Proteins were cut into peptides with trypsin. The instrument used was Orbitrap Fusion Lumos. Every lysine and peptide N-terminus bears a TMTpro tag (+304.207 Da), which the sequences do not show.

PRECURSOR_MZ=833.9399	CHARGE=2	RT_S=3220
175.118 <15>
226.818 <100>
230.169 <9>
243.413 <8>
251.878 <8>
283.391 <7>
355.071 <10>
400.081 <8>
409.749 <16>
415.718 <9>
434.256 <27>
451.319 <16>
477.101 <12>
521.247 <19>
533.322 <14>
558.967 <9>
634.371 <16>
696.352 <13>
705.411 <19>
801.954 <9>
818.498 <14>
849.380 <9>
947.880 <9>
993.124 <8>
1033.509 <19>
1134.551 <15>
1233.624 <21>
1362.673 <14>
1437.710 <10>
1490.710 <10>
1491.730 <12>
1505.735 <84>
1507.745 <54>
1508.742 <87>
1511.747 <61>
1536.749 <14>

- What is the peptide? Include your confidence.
  EVTAIQAENMTR 0.99

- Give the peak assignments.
  y1 (175.118) | b1 (434.256) | y4 (521.247) | b2 (533.322) | b3 (634.371) | b4 (705.411) | b5 (818.498) | y7 (849.380) | y9 (1033.509) | y10 (1134.551) | y11 (1233.624)

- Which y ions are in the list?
  y1, y4, y7, y9, y10 and y11.

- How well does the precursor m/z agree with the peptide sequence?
  Taking 833.9413 as the calculated m/z, the error equals -1.7 ppm.